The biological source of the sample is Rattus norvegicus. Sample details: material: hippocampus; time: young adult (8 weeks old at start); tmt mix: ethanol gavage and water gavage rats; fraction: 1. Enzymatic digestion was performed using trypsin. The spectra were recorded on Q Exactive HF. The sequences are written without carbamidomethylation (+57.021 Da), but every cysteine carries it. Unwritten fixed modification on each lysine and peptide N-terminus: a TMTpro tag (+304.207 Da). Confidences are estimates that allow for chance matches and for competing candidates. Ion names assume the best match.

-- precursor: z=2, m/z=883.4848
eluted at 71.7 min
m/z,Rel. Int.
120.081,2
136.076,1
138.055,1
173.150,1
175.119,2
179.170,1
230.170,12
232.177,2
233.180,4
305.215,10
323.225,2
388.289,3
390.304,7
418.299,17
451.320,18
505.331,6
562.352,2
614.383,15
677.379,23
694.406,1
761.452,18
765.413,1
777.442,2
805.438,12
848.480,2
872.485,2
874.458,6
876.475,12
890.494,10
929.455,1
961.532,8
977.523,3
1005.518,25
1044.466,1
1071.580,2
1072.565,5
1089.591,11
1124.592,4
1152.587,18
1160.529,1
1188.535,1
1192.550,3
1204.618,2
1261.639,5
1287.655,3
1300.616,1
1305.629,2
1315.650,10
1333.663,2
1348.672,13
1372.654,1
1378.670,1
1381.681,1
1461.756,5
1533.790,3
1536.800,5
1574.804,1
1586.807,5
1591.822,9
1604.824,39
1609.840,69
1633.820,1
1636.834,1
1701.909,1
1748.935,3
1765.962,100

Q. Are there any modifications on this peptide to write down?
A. No, nothing to report.

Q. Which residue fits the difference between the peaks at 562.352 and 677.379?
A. The gap amounts to 115.027; the matching residue is aspartate (D) at residue mass 115.027.

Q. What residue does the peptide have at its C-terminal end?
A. Lysine, written K.

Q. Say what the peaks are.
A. 120.081 -> immonium F, 136.076 -> immonium Y, 305.215 -> cleaved tag, 390.304 -> a(1), 418.299 -> b(1), 451.320 -> y(1), 505.331 -> b(2), 562.352 -> b(3), 614.383 -> y(2), 677.379 -> b(4), 761.452 -> y(3), 777.442 -> a(5), 805.438 -> b(5), 848.480 -> a(6), 872.485 -> y(4)-H2O, 876.475 -> b(6), 890.494 -> y(4), 961.532 -> y(5), 977.523 -> a(7), 1005.518 -> b(7), 1071.580 -> y(6)-H2O, 1072.565 -> y(6)-NH3, 1089.591 -> y(6), 1124.592 -> a(8), 1152.587 -> b(8), 1204.618 -> y(7), 1261.639 -> y(8), 1287.655 -> a(9), 1315.650 -> b(9), 1348.672 -> y(9), 1765.962 -> precursor

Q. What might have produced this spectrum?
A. LSGDQAEFYK [almost certain, 99%]